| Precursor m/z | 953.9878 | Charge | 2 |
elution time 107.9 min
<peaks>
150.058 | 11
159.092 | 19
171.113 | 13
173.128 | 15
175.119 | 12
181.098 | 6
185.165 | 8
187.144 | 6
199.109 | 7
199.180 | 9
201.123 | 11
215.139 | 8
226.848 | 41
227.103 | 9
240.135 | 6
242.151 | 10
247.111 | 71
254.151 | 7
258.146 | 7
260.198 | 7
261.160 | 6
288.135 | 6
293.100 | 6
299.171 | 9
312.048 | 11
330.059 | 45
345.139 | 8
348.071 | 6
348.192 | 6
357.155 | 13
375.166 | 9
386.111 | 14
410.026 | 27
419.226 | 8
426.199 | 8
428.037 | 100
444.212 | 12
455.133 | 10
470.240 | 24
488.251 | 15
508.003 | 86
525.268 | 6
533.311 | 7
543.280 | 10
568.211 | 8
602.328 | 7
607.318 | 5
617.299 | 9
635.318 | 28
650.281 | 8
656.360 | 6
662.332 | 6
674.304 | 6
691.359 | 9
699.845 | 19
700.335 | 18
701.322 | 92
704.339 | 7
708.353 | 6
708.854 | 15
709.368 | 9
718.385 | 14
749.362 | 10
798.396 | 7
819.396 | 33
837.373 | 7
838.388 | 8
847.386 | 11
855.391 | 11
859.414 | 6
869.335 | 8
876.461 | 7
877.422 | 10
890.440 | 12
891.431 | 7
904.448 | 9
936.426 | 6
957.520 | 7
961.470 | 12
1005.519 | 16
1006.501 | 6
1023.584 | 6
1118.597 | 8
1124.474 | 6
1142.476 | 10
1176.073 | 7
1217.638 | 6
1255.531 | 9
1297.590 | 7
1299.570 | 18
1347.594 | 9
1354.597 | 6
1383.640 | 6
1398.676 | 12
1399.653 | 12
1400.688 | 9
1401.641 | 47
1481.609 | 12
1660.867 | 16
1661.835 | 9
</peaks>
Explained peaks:
ion	m/z
y1+ +M	150.058
y2+ +P	247.111
y7+	838.388
b3+ +ETN	345.139
b4+ +V	444.212
b5+ +V	543.280
b6+ +L	656.360
b15+	1660.867
y11-H2O++	617.299
b4-H2O+	426.199
b5-H2O+	525.268
Candidate: ETNVVLKPGMTFTIEPM [0.55]
Observed mass: 1905.961 Da

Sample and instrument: Sample from Escherichia coli. Sample conditions: material: cells. Protease: trypsin. Fragmentation mode: HCD.